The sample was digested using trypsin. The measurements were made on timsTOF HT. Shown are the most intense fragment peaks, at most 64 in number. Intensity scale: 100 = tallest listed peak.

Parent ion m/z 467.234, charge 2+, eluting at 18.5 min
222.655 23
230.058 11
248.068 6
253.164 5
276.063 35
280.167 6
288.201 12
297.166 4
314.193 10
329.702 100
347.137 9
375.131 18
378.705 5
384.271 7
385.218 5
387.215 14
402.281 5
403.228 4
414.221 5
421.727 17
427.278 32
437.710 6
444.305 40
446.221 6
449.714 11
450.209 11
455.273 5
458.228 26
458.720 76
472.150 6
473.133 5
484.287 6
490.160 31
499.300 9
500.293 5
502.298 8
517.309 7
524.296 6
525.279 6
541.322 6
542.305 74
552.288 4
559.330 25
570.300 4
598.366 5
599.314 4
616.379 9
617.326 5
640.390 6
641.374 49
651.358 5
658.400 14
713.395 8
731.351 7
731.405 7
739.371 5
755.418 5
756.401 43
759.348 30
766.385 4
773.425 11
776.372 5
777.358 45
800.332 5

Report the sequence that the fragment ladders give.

The precursor ion (m/z 467.234, charge 2+) has a neutral mass of 932.453 Da.

Starting from water plus a proton (19.018), the y series reads from the C-terminus:
y? 444.305: +425.287 = a gap, not read here
y? 559.330: +115.025 = D
y? 658.400: +99.070 = V
y? 773.425: +115.025 = D
Final y -> MH+: 160.04 = C(+57.02)

Stepping through the b ions from the N-terminus, beginning from a proton (1.007):
b2 276.063: +275.056 = a mass that would fit C(+57.02) + D
b3 375.131: +99.068 = V
b4 490.160: +115.029 = D
b6 759.348: +269.188 = a mass that would fit L/I + R
From the last b ion to the whole peptide (MH+ - H2O): 156.10 = R

The steps fix C(cam)DVD<gap 269.188>R, where a mass stands for residues that they leave open.

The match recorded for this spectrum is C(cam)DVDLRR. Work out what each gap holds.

LR weighs 269.185, for the gap of 269.188.
Total: 932.450 Da calculated, 932.453 Da from the precursor.

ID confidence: 98%
Ion assignments: {"y3": 444.305, "y4": 559.330, "y4 2+": 280.167, "y5": 658.400, "y5 2+": 329.702, "y6": 773.425, "y6 2+": 387.215, "b2": 276.063, "b3": 375.131, "b4": 490.160, "b6": 759.348, "y2-NH3": 314.193, "y3-NH3": 427.278, "y4-H2O": 541.322, "y4-NH3": 542.305, "y5-H2O": 640.390, "y5-NH3": 641.374, "y6-H2O": 755.418, "y6-NH3": 756.401, "y6-NH3 2+": 378.705, "b4-H2O": 472.150, "a2": 248.068, "a3": 347.137, "a6": 731.351, "precursor-H2O 2+": 458.228, "precursor-NH3 2+": 458.720, "internal-DLR": 385.218, "internal-VDLR": 484.287}